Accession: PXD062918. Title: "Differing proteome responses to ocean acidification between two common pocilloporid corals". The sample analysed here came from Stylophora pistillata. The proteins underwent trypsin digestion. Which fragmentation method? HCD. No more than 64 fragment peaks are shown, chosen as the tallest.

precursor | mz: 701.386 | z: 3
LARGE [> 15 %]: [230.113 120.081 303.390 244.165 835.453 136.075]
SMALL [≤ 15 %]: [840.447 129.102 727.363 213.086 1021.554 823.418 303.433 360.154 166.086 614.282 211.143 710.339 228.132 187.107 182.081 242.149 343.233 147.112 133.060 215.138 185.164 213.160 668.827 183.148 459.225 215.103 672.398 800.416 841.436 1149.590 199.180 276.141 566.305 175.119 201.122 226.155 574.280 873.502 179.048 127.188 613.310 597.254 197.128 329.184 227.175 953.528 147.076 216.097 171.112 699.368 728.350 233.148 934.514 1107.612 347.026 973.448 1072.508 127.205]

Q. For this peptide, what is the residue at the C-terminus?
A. Residue: lysine (K).

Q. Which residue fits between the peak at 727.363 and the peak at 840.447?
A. The gap comes to 113.084. The residue that fits is leucine or isoleucine (L/I), residue mass 113.084.

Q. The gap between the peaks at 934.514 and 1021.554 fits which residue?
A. Gap of 87.040 observed, consistent with residue mass 87.032 for serine (S).

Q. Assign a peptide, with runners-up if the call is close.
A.
1. LNEQEILIQSVYETVVPK (confidence 99%)

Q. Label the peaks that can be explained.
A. y1-H2O = 129.102, Imm-Y = 136.075, y1 = 147.112, y2-H2O = 226.155, b2 = 228.132, y2 = 244.165, a3 = 329.184, y3 = 343.233, y10-H2O 2+ = 566.305, b5-NH3 = 597.254, b5 = 614.282, y6 = 672.398, a6 = 699.368, b6-NH3 = 710.339, b6 = 727.363, b7-NH3 = 823.418, y7 = 835.453, b7 = 840.447, y15 2+ = 873.502, y8 = 934.514, b8 = 953.528, y9 = 1021.554